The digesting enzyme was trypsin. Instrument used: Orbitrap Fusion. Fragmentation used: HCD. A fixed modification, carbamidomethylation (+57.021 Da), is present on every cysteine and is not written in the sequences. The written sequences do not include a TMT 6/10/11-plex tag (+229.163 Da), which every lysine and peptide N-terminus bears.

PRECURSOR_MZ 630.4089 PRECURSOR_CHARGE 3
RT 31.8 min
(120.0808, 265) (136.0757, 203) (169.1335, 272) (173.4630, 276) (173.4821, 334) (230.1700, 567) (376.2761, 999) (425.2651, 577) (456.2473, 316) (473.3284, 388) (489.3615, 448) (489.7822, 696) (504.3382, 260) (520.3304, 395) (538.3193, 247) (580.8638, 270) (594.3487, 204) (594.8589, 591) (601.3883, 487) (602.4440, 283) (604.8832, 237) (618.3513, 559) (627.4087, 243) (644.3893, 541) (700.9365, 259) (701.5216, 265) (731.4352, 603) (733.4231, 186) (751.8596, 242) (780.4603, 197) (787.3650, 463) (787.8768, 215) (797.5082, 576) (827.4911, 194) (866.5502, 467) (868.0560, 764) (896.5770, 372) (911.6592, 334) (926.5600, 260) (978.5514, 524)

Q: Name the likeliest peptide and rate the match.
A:
- FKDEPLVLLK (99%)

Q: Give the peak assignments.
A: 120.0808 immonium F, 230.1700 tag ion, 376.2761 y1, 425.2651 b3²⁺, 489.3615 y2, 489.7822 b4²⁺, 538.3193 b5²⁺, 594.8589 b6²⁺, 602.4440 y3, 644.3893 b7²⁺, 700.9365 b8²⁺, 701.5216 y4, 911.6592 y6, 978.5514 b4